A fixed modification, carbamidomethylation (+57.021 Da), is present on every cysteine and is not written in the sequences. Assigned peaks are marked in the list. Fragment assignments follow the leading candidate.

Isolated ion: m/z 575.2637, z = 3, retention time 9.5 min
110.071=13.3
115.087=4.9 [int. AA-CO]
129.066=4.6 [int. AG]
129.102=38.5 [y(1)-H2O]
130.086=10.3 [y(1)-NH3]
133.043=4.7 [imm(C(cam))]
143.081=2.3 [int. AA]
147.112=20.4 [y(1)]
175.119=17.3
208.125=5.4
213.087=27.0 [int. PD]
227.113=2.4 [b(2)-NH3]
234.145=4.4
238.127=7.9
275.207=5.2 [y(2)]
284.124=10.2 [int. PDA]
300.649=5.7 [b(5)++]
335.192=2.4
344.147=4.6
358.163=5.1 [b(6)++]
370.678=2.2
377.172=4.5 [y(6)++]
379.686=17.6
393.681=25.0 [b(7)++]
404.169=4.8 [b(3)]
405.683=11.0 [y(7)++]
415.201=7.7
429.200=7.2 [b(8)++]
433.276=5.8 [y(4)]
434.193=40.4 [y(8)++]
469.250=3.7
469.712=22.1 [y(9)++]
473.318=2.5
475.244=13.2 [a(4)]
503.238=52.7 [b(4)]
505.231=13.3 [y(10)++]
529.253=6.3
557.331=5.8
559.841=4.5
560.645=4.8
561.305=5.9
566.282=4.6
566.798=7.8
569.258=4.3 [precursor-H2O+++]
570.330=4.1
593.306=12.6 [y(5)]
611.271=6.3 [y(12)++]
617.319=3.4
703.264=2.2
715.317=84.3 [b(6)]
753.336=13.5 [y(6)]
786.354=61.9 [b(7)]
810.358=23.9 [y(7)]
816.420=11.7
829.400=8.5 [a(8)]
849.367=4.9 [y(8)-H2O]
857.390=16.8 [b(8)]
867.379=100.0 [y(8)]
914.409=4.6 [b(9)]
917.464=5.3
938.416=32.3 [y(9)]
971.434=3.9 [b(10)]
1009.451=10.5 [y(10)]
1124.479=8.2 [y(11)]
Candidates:
- SRCVPDAAGGCCGTKK (good, 90%)
PTMs: only the fixed ones; Error: +5.4 ppm; Backbone bonds with an ion: 12 of 15; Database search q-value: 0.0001; Source protein: Arsenite methyltransferase (AS3MT, Q9HBK9); Position in protein: 358-373; Protein's organism: Homo sapiens; Neutral mass: 1722.769 Da; Order not shown by the fragments: S1-C3, G13-T14

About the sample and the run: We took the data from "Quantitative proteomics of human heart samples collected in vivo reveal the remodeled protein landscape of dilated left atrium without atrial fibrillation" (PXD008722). Material from Homo sapiens was analysed. The sample: material: right atrium biopsy; clinical group: mitral valve regurgitation; fraction: 4. Protein cleavage by trypsin. Fragmentation by HCD; spectra measured on Q Exactive.